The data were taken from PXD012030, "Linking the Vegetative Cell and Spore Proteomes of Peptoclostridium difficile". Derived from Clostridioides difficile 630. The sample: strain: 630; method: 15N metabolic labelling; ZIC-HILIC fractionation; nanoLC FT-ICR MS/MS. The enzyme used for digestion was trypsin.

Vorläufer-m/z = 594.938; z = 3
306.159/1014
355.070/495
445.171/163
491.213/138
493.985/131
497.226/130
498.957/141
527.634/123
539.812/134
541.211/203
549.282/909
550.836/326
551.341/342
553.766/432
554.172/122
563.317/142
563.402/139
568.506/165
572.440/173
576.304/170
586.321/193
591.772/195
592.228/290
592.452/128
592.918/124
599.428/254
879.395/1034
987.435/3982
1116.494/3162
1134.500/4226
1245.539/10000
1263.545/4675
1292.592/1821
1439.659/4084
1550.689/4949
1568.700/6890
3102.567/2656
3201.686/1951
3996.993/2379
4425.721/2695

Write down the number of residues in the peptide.
Number of residues: 15.

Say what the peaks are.
y2 306.16, y4 549.28, y7 879.40, y8^2+ 497.23, y9^2+ 553.77, y11 1292.59, y12 1439.66, y13 1568.70, b4 491.21, y13-H2O 1550.69, internal-NSQD 445.17

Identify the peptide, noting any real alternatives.
DVEFGELNSQDKDMR
Reliability: 0.99